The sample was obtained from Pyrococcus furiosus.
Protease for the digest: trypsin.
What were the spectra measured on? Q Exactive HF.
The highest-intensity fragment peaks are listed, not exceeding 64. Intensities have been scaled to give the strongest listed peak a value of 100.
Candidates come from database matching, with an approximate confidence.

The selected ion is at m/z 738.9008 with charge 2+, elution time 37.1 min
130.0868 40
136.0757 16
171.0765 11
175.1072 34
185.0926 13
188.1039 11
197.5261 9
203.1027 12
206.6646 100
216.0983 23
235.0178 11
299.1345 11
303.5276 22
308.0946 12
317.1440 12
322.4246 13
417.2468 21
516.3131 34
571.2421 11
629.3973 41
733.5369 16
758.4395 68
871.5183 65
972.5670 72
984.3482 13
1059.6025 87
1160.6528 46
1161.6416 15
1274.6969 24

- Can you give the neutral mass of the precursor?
  1475.787 Da. Working: subtract the proton mass 1.00728 from the m/z, then multiply by 2.

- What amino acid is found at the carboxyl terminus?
  Residue: arginine (R).

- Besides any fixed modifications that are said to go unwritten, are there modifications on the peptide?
  No reportable modification.

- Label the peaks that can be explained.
  175.1072,a2
185.0926,b2-H2O
188.1039,int(TN-CO)
203.1027,b2
216.0983,int(TN)
299.1345,b3-H2O
317.1440,b3
417.2468,y3
516.3131,y4
629.3973,y5
758.4395,y6
871.5183,y7
972.5670,y8
1059.6025,y9
1160.6528,y10
1274.6969,y11

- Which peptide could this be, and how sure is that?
  TTNTSTIEIVLER
Certainty: confident, 99%

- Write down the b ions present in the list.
  b2 and b3.

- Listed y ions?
  y3, y4, y5, y6, y7, y8, y9, y10 and y11.

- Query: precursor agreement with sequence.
  Referenced to the computed m/z of 738.8988, the error is +2.6 ppm.